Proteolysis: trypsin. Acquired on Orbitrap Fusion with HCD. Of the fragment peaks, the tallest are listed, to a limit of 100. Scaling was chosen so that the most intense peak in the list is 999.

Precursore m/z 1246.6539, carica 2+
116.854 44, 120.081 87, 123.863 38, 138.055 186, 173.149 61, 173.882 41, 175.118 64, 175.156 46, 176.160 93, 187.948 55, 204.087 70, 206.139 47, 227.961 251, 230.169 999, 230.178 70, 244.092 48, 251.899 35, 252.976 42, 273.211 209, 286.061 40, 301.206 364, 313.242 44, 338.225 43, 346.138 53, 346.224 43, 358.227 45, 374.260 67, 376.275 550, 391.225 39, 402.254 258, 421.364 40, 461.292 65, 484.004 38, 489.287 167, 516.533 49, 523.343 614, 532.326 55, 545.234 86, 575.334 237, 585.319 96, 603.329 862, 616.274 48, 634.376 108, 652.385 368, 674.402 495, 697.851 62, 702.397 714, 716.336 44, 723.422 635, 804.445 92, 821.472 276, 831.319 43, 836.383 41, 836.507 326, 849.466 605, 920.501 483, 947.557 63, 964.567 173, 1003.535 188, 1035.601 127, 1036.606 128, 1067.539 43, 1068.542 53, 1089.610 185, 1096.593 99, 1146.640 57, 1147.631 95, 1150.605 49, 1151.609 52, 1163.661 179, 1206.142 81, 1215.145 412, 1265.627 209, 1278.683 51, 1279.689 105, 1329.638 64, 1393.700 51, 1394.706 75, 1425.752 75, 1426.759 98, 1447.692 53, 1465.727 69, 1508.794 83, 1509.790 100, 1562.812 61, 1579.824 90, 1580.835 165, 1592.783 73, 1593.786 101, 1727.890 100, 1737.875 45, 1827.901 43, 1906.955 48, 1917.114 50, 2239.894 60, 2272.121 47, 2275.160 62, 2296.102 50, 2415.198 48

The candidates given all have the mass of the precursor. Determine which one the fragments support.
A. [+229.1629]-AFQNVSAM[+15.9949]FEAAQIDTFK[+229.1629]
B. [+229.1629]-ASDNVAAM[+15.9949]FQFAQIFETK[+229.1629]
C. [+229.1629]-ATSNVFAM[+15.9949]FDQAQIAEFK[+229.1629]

[+229.1629]-ATSNVFAM[+15.9949]FDQAQIAEFK[+229.1629], listed as C. Count the b and y ions that match: 3 for A, 2 for B and 19 for C.

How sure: 0.99
Interpreted peaks:
  120.081 imm. F
  230.169 cleaved tag
  244.092 internal DQ
  273.211 a1
  301.206 b1
  374.260 a2
  376.275 y1
  402.254 b2
  461.292 a3
  489.287 b3
  523.343 y2
  575.334 a4
  585.319 b4-H2O
  603.329 b4
  634.376 y3-H2O
  652.385 y3
  674.402 a5
  702.397 b5
  723.422 y4
  821.472 a6
  836.507 y5
  849.466 b6
  920.501 b7
  964.567 y6
  1003.535 b8-CH4SO
  1035.601 y7
  1036.606 y7 isotope
  1067.539 b8
  1068.542 b8 isotope
  1146.640 y8-NH3
  1150.605 b9-CH4SO
  1151.609 b9-CH4SO isotope
  1163.661 y8
  1265.627 b10-CH4SO
  1278.683 y9
  1329.638 b10
  1393.700 b11-CH4SO
  1394.706 b11-CH4SO isotope
  1425.752 y10
  1426.759 y10 isotope
  1508.794 y11-CH4SO
  1509.790 y11-CH4SO isotope
  1579.824 y12-CH4SO
  1580.835 y12-CH4SO isotope
  1592.783 b13-CH4SO
  1593.786 b13-CH4SO isotope